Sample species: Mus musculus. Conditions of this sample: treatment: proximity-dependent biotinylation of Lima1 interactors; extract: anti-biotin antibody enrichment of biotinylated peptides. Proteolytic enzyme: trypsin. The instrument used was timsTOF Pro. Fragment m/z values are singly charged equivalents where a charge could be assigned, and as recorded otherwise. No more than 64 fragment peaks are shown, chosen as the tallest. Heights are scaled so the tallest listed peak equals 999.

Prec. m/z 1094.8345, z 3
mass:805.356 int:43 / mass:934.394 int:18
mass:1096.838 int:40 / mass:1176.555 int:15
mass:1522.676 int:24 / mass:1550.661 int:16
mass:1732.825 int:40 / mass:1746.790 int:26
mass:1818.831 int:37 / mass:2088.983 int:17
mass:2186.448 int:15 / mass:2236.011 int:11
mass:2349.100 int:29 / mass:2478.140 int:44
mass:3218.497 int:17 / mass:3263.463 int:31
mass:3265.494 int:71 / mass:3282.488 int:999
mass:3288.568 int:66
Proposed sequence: LQDYGFHAPTM(+15.99)SWPVAGTLM(+15.99)IEPTESEDK
Reliability: 0.60
Neutral mass: 3281.482 Da
Matched peaks:
y7: 805.36
y8: 934.39
y16: 1732.83
b13: 1550.66
b15: 1746.79
b19: 2088.98
b20: 2236.01
b21: 2349.10
b22: 2478.14
a13: 1522.68
prec: 3282.49